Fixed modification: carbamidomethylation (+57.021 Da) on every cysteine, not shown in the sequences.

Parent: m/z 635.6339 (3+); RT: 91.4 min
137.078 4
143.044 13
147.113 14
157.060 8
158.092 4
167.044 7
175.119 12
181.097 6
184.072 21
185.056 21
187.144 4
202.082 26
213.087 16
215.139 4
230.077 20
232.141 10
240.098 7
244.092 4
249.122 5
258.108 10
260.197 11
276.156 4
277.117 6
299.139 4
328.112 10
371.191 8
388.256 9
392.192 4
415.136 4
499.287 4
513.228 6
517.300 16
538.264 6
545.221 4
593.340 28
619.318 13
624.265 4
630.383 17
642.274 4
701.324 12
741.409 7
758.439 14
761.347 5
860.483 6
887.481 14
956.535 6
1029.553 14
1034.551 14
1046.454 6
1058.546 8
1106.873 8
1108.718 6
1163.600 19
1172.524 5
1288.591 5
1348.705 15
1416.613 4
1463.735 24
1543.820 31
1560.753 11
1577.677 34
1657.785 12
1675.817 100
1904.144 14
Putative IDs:
* NDPDDGKEFEQIEQLK, 0.99
Modifications: none
Chemical formula: C81H125N21O32
Monoisotopic mass: 1903.8800 Da
Intensity explained: 53%
Cleavages seen: 12 of 15
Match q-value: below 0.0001
From protein: Embigin (Emb, O88775)
Species: Rattus norvegicus
Stretches of unproven order: N1-D2, P3-D4, G6-K7
Ions assigned: 147.113 [y1] | 202.082 [a2] | 213.087 [internal DP] | 230.077 [b2] | 240.098 [internal EQ-H2O] | 249.122 [internal EF-CO] | 258.108 [internal EQ] | 260.197 [y2] | 277.117 [internal EF] | 299.139 [a3] | 328.112 [internal DPD] | 371.191 [internal EQI] | 388.256 [y3] | 499.287 [y4-H2O] | 513.228 [internal PDDGK] | 517.300 [y4] | 630.383 [y5] | 642.274 [internal PDDGKE] | 741.409 [y6-NH3] | 758.439 [y6] | 887.481 [y7] | 1034.551 [y8] | 1163.600 [y9] | 1348.705 [y11] | 1463.735 [y12] | 1560.753 [y13-H2O] | 1675.817 [y14]

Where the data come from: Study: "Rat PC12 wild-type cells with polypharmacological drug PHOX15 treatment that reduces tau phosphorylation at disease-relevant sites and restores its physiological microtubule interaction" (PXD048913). The specimen is from Rattus norvegicus. Digestion: trypsin. Data were collected on Q Exactive.